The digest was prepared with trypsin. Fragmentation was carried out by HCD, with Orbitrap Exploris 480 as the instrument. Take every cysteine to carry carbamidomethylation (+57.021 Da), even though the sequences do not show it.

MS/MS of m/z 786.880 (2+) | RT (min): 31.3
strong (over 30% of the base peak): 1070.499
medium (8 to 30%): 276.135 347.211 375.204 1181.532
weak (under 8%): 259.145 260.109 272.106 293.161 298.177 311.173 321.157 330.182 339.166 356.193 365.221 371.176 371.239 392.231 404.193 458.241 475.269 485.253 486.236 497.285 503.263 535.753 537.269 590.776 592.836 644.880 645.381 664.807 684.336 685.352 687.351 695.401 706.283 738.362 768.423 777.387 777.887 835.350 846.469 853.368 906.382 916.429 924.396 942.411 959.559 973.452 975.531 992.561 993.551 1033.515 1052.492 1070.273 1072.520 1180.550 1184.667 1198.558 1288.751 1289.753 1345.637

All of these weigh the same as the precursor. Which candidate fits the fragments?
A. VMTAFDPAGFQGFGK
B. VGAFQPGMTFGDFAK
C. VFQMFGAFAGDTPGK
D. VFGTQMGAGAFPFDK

Pick B, VGAFQPGMTFGDFAK.

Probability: 99%
Peak labels:
m/z 1070.499: y(10)
m/z 276.135: int FQ
m/z 347.211: y(3)-H2O
m/z 1181.532: y(11)-NH3
m/z 375.204: b(4)
m/z 503.263: b(5)
m/z 973.452: y(9)
m/z 404.193: int GAFQ
m/z 590.776: y(11)-H2O 2+
m/z 684.336: y(6)
m/z 1198.558: y(11)
m/z 535.753: y(10) 2+
m/z 537.269: y(5)
m/z 365.221: y(3)
m/z 486.236: b(5)-NH3
m/z 1052.492: y(10)-H2O
m/z 475.269: a(5)
m/z 916.429: y(8)
m/z 1180.550: y(11)-H2O
m/z 1345.637: y(12)
m/z 485.253: b(5)-H2O
m/z 777.887: precursor-H2O 2+
m/z 664.807: y(12)-NH3 2+